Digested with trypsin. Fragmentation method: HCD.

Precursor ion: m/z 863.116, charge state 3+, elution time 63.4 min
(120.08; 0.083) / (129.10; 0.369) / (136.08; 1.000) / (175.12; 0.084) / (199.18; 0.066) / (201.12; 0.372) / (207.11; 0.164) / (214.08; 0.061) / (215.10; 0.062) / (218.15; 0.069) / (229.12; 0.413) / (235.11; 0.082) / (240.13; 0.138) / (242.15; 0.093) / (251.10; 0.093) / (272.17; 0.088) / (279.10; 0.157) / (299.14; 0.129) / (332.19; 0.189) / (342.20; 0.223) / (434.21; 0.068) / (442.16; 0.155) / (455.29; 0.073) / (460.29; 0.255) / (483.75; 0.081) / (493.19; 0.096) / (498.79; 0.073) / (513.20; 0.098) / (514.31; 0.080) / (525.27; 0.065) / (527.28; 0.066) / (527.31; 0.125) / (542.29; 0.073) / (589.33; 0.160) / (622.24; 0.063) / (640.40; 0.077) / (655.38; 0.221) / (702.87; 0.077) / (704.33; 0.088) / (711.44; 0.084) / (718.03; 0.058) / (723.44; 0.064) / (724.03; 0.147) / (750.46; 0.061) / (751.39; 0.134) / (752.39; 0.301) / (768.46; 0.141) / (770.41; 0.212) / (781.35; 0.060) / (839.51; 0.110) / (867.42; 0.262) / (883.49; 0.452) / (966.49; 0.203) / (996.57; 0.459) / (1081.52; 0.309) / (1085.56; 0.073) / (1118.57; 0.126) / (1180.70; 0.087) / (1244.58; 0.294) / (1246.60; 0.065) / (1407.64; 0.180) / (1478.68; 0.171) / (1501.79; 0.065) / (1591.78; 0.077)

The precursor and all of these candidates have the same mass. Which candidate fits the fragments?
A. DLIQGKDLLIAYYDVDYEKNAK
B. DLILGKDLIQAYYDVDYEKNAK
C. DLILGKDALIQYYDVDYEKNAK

A

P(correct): 99%
Peak assignments:
129.10 → y1-H2O
136.08 → imm Y
201.12 → a2
207.11 → internal-AY-CO
215.10 → internal-DV
218.15 → y2
229.12 → b2
235.11 → internal-AY
242.15 → internal-IQ
251.10 → internal-YD-CO
279.10 → internal-YD
332.19 → y3
342.20 → b3
434.21 → y7++
442.16 → internal-YYD
455.29 → internal-DLLI
460.29 → y4
483.75 → y8++
493.19 → internal-YDVD
498.79 → b9++
513.20 → internal-AYYD
527.28 → b5
589.33 → y5
655.38 → b6
704.33 → y11++
752.39 → y6
770.41 → b7
867.42 → y7
883.49 → b8
966.49 → y8
996.57 → b9
1081.52 → y9
1180.70 → b11
1244.58 → y10
1407.64 → y11
1478.68 → y12
1591.78 → y13